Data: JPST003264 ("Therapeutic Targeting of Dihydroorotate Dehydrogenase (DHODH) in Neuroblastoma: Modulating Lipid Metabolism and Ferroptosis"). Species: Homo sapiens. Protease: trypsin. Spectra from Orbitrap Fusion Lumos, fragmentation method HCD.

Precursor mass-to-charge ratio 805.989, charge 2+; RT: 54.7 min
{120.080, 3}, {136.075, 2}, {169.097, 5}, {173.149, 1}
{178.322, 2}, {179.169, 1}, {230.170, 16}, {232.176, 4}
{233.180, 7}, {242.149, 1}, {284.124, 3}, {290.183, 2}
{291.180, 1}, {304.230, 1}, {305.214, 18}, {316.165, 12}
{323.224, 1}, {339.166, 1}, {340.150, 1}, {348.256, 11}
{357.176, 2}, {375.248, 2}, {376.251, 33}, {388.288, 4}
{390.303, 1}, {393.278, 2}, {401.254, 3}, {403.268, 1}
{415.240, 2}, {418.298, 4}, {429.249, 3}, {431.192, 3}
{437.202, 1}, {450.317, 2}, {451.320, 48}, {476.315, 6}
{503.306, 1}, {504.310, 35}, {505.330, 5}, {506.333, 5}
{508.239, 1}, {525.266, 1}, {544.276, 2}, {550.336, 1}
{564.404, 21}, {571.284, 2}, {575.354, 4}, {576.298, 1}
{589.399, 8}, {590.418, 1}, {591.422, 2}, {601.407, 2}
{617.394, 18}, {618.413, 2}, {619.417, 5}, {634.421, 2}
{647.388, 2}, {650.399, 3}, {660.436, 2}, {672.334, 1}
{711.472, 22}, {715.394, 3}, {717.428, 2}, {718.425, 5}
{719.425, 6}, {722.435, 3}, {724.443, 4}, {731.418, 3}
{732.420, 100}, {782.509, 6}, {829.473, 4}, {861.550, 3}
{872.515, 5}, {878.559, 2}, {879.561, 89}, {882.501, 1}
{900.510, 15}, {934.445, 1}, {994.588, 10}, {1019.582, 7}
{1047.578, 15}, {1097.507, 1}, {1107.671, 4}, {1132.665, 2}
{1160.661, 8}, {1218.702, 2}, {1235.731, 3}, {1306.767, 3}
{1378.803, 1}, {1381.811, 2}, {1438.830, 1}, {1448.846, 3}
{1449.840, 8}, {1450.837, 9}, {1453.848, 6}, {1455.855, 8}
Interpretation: (+304.21)-AQLDPAFIK(+304.21)
Probability correct: 99%
Next best: none close
Elemental formula: C63[13C]14H125N13[15N]4O19; Monoisotopic mass: 1609.9689 Da; Explained intensity: 74%; Bonds covered: 8 of 8; From protein: 3-mercaptopyruvate sulfurtransferase (MPST, P25325); Organism: Homo sapiens; Precursor neutral mass: 1609.963 Da; Residues the ladder does not order: none
What each peak is:
y1 451.320
y2 564.404
y3 711.472
y4 782.509
y5 879.561
y6 994.588
y7 1107.671
y8 1235.731
b1 376.251
b2 504.310
b3 617.394
b4 732.420
b5 829.473
b6 900.510
b7 1047.578
b8 1160.661
y8-NH3 1218.702
b4-NH3 715.394
b6-H2O 882.501
a1 348.256
a2 476.315
a3 589.399
a6 872.515
a7 1019.582
a8 1132.665
PA internal 169.097
QL internal 242.149
DPA internal 284.124
PAF internal 316.165
QLD internal 357.176
PAFI internal 429.249
DPAF internal 431.192
imm F 120.080
intact tag 305.214